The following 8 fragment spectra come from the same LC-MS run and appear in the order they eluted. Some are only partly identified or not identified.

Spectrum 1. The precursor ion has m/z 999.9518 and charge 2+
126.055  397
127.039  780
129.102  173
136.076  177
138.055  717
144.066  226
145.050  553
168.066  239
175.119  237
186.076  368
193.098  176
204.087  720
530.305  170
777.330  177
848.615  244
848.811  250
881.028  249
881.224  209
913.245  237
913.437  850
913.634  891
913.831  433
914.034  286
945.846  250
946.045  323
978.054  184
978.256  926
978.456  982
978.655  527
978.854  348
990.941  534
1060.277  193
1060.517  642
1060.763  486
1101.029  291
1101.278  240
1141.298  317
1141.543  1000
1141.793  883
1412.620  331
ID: QETNLPIQHC(cam)PSNSGC(cam)R as its M+1 isotope
Probability correct: 30%
Lower-ranked matches: QETN(deam)LPIQHC(cam)PSNSGC(cam)R [25%]; C(cam)PC(cam)C(cam)PVMSYTPSLNRR as its M+1 isotope [15%]
Fragment assignments for the leading candidate:
126.055  397 ?
127.039  780 ?
129.102  173 ?
136.076  177 ?
138.055  717 ?
144.066  226 ?
145.050  553 ?
168.066  239 ?
175.119  237 y1
186.076  368 ?
193.098  176 ?
204.087  720 ?
530.305  170 ?
777.330  177 y7
848.615  244 ?
848.811  250 ?
881.028  249 ?
881.224  209 ?
913.245  237 ?
913.437  850 ?
913.634  891 ?
913.831  433 ?
914.034  286 ?
945.846  250 ?
946.045  323 ?
978.054  184 ?
978.256  926 ?
978.456  982 ?
978.655  527 ?
978.854  348 ?
990.941  534 p-NH3^2
1060.277  193 ?
1060.517  642 ?
1060.763  486 ?
1101.029  291 ?
1101.278  240 ?
1141.298  317 ?
1141.543  1000 ?
1141.793  883 ?
1412.620  331 y12

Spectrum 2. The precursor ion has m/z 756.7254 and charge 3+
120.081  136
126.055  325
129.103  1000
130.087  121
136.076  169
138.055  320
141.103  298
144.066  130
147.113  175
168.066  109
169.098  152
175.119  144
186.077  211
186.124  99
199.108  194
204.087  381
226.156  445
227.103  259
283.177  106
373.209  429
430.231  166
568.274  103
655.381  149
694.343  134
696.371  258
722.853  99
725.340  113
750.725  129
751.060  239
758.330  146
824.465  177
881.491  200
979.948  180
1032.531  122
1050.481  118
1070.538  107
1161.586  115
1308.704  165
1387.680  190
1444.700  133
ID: not identified

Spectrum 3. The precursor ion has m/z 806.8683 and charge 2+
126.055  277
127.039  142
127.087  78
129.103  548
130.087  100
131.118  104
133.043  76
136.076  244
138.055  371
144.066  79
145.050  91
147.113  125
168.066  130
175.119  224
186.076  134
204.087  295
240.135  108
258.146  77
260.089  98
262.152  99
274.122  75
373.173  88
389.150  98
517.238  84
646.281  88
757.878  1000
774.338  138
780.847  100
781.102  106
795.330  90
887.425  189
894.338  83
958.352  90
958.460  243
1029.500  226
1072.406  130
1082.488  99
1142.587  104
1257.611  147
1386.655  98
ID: KEDLAALQEGS(ph)ESR
Probability correct: 95%
Lower-ranked matches: none
Modified residues: phosphorylation on S11
Precursor error: +4.9 ppm
Share of listed intensity explained: 44%
Residues whose order the peaks leave open: K1-E2, L4-E12
Fragment assignments:
126.055  277 ?
127.039  142 ?
127.087  78 ?
129.103  548 ?
130.087  100 ?
131.118  104 ?
133.043  76 ?
136.076  244 ?
138.055  371 ?
144.066  79 ?
145.050  91 ?
147.113  125 ?
168.066  130 ?
175.119  224 y1
186.076  134 ?
204.087  295 ?
240.135  108 b2-H2O
258.146  77 b2
260.089  98 ?
262.152  99 y2
274.122  75 ?
373.173  88 b3
389.150  98 ?
517.238  84 y5-H3PO4
646.281  88 y6-H3PO4
757.878  1000 p-H3PO4^2
774.338  138 y7-H3PO4
780.847  100 ?
781.102  106 ?
795.330  90 ?
887.425  189 y8-H3PO4
894.338  83 ?
958.352  90 ?
958.460  243 y9-H3PO4
1029.500  226 y10-H3PO4
1072.406  130 ?
1082.488  99 ?
1142.587  104 y11-H3PO4
1257.611  147 y12-H3PO4
1386.655  98 y13-H3PO4

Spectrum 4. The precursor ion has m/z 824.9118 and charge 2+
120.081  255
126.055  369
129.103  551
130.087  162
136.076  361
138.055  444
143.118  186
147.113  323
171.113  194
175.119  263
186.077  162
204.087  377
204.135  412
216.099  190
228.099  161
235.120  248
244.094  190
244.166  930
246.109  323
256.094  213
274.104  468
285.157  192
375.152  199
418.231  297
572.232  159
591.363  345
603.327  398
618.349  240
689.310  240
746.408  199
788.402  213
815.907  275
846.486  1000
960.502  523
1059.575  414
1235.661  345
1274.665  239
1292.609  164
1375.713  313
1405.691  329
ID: (cam)-SETSQVDVQSIDVGK
Probability correct: 65%
Lower-ranked matches: SE(cam)TSQVDVQSIDVGK [5%]
These differ only in where the modification sits.
Fragment assignments for the leading candidate:
120.081  255 ?
126.055  369 ?
129.103  551 y1-H2O
130.087  162 y1-NH3
136.076  361 ?
138.055  444 ?
143.118  186 ?
147.113  323 y1
171.113  194 ?
175.119  263 ?
186.077  162 ?
204.087  377 ?
204.135  412 y2
216.099  190 ?
228.099  161 ?
235.120  248 ?
244.094  190 ?
244.166  930 ?
246.109  323 a2
256.094  213 b2-H2O
274.104  468 b2
285.157  192 ?
375.152  199 b3
418.231  297 y4
572.232  159 b5-H2O
591.363  345 ?
603.327  398 ?
618.349  240 y6
689.310  240 b6
746.408  199 y7
788.402  213 ?
815.907  275 p-H2O^2
846.486  1000 ?
960.502  523 y9
1059.575  414 y10
1235.661  345 ?
1274.665  239 y12
1292.609  164 ?
1375.713  313 y13
1405.691  329 ?

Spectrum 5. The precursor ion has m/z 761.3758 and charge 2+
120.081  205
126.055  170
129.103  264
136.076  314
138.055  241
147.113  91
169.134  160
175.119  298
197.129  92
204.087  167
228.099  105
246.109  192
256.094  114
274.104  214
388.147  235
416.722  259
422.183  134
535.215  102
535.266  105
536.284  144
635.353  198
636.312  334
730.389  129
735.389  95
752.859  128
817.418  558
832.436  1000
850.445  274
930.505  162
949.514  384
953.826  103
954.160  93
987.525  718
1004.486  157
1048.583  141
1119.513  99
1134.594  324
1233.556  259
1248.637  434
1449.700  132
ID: (cam)-SENFGLSNAQLER
Probability correct: 60%
Lower-ranked matches: SE(cam)NFGLSNAQLER [10%]
These differ only in where the modification sits.
Fragment assignments for the leading candidate:
120.081  205 immonium F
126.055  170 ?
129.103  264 ?
136.076  314 ?
138.055  241 ?
147.113  91 ?
169.134  160 ?
175.119  298 y1
197.129  92 ?
204.087  167 ?
228.099  105 ?
246.109  192 a2
256.094  114 b2-H2O
274.104  214 b2
388.147  235 b3
416.722  259 ?
422.183  134 ?
535.215  102 b4
535.266  105 ?
536.284  144 ?
635.353  198 ?
636.312  334 ?
730.389  129 y6
735.389  95 ?
752.859  128 p-NH3^2
817.418  558 y7
832.436  1000 ?
850.445  274 ?
930.505  162 y8
949.514  384 ?
953.826  103 ?
954.160  93 ?
987.525  718 y9
1004.486  157 ?
1048.583  141 ?
1119.513  99 ?
1134.594  324 y10
1233.556  259 ?
1248.637  434 y11
1449.700  132 ?

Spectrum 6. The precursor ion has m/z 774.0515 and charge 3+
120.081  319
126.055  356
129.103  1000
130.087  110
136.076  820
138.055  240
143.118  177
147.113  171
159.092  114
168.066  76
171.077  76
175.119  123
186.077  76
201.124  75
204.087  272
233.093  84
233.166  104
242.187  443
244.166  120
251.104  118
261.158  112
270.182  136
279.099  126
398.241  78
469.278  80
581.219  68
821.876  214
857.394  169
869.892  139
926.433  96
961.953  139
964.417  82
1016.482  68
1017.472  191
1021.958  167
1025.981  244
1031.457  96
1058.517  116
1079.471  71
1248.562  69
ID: (cam)-VIQALGVSWHAHHFVC(cam)GGC(cam)K
Probability correct: 35%
Lower-ranked matches: none
Fragment assignments:
120.081  319 immonium F
126.055  356 ?
129.103  1000 a1
130.087  110 y1-NH3
136.076  820 ?
138.055  240 ?
143.118  177 ?
147.113  171 y1
159.092  114 immonium W
168.066  76 ?
171.077  76 ?
175.119  123 ?
186.077  76 ?
201.124  75 ?
204.087  272 ?
233.093  84 ?
233.166  104 ?
242.187  443 a2
244.166  120 ?
251.104  118 ?
261.158  112 ?
270.182  136 b2
279.099  126 ?
398.241  78 b3
469.278  80 b4
581.219  68 y5
821.876  214 ?
857.394  169 ?
869.892  139 y15^2
926.433  96 y16^2
961.953  139 y17^2
964.417  82 y8
1016.482  68 ?
1017.472  191 y18-NH3^2
1021.958  167 ?
1025.981  244 y18^2
1031.457  96 ?
1058.517  116 ?
1079.471  71 ?
1248.562  69 ?

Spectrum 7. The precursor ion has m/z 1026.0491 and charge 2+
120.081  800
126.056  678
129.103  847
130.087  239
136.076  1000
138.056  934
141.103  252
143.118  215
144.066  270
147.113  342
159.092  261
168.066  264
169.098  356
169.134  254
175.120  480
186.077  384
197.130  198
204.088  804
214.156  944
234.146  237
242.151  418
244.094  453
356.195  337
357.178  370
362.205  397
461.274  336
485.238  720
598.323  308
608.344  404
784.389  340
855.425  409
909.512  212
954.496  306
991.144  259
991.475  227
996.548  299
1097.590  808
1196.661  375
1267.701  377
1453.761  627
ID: (cam)-AINELGEAVTSSTLFVQSK
Probability correct: 70%
Lower-ranked matches: none
Fragment assignments:
120.081  800 immonium F
126.056  678 ?
129.103  847 y1-H2O
130.087  239 y1-NH3
136.076  1000 ?
138.056  934 ?
141.103  252 ?
143.118  215 ?
144.066  270 ?
147.113  342 y1
159.092  261 ?
168.066  264 ?
169.098  356 ?
169.134  254 ?
175.120  480 ?
186.077  384 ?
197.130  198 ?
204.088  804 ?
214.156  944 a2
234.146  237 y2
242.151  418 b2
244.094  453 internal NE
356.195  337 b3
357.178  370 internal INE
362.205  397 y3
461.274  336 y4
485.238  720 b4
598.323  308 b5
608.344  404 y5
784.389  340 b7
855.425  409 b8
909.512  212 y8
954.496  306 b9
991.144  259 ?
991.475  227 ?
996.548  299 y9
1097.590  808 y10
1196.661  375 y11
1267.701  377 y12
1453.761  627 y14

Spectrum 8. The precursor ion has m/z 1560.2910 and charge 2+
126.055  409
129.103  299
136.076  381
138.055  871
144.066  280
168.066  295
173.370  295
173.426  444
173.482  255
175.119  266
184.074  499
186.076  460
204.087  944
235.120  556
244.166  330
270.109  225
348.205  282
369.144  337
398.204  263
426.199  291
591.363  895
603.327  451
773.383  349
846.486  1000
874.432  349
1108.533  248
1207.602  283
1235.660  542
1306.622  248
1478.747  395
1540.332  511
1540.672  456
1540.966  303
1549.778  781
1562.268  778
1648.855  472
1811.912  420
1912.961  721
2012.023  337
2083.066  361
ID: AYIGPDGVTYAVTYVANEGGFQPSAPHIPK
Probability correct: 90%
Lower-ranked matches: none
Modified residues: none
Precursor error: +8.8 ppm
Share of listed intensity explained: 54%
From protein: LCP18 (692371, O96052)
Residues whose order the peaks leave open: A1-V8, N17-E18, G19-Q22, P23-A25, P26-I28, P29-K30
Fragment assignments:
126.055  409 ?
129.103  299 y1-H2O
136.076  381 immonium Y
138.055  871 ?
144.066  280 ?
168.066  295 ?
173.370  295 ?
173.426  444 ?
173.482  255 ?
175.119  266 ?
184.074  499 ?
186.076  460 ?
204.087  944 ?
235.120  556 internal PH
244.166  330 y2
270.109  225 internal GPD
348.205  282 internal PHI
369.144  337 ?
398.204  263 ?
426.199  291 ?
591.363  895 y5
603.327  451 internal PSAPHI
773.383  349 b8
846.486  1000 y8
874.432  349 b9
1108.533  248 b11
1207.602  283 b12
1235.660  542 y12
1306.622  248 ?
1478.747  395 y14
1540.332  511 ?
1540.672  456 ?
1540.966  303 ?
1549.778  781 y15
1562.268  778 ?
1648.855  472 y16
1811.912  420 y17
1912.961  721 y18
2012.023  337 y19
2083.066  361 y20

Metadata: The sample comes from Bombyx mori. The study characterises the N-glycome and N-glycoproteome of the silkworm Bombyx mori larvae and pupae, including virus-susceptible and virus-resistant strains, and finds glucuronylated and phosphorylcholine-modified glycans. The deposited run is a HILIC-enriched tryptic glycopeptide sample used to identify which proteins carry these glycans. Sample conditions: extract: HILIC glycopeptide enrichment, trypsin in-solution digest. Peptides were produced with trypsin as the protease. Data were collected with HCD fragmentation on Q Exactive HF.